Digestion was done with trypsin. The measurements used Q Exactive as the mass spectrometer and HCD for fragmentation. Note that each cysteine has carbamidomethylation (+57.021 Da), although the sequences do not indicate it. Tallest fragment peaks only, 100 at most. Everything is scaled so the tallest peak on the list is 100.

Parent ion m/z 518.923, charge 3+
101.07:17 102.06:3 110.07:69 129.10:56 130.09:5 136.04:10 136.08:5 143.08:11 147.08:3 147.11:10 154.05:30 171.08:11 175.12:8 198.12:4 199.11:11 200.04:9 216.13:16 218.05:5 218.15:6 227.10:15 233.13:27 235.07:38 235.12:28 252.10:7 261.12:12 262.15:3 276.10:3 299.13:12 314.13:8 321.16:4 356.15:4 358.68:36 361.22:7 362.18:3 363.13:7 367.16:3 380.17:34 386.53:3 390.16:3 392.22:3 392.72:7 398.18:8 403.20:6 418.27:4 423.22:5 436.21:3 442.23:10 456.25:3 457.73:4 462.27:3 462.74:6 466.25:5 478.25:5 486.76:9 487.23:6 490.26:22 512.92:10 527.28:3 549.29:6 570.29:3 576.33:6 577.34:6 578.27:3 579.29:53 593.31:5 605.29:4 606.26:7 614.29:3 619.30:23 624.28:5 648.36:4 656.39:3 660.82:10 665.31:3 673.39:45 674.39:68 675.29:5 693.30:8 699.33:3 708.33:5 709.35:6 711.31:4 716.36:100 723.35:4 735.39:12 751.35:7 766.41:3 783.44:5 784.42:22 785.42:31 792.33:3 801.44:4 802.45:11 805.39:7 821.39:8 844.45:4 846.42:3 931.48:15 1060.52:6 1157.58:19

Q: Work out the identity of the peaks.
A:
m/z 175.12: y1+ +R
m/z 262.15: y2+ +S
m/z 361.22: y3+ +V
m/z 490.26: y4+ +E
m/z 619.30: y5+ +E
m/z 716.36: y6+ +P
m/z 358.68: y6++
m/z 844.45: y7+ +K
m/z 931.48: y8+ +S
m/z 466.25: y8++
m/z 1060.52: y9+ +E
m/z 1157.58: y10+ +P
m/z 579.29: y10++
m/z 386.53: y10+++
m/z 660.82: y11++ +Y
m/z 709.35: y12++ +P
m/z 235.12: b2+ +HP
m/z 398.18: b3+ +Y
m/z 624.28: b5+ +PE
m/z 711.31: b6+ +S
m/z 699.33: y6-NH3+
m/z 570.29: y10-H2O++
m/z 380.17: b3-H2O+
m/z 606.26: b5-H2O+
m/z 693.30: b6-H2O+
m/z 821.39: b7-H2O+
m/z 512.92: prec-H2O+++
m/z 198.12: int(SK-H2O)
m/z 199.11: int(PE-CO)
m/z 216.13: int(SK)
m/z 227.10: int(PE)
m/z 233.13: int(PY-CO)
m/z 261.12: int(PY)
m/z 314.13: int(PES)
m/z 356.15: int(PEE)
m/z 390.16: int(YPE)
m/z 442.23: int(PESK)
m/z 102.06: imm E
m/z 110.07: imm H
m/z 136.08: imm Y

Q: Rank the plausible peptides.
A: HPYPESKPEEVSR (confidence 99%)
Probably co-isolated: SM(+15.99)QPGTSLAK [z=2] - y1+ 147.11, y2+ 218.15, b2+ 235.07, b3+ 363.13, y4+ 418.27, y6+ 576.33, y7+ 673.39, y8+ 801.44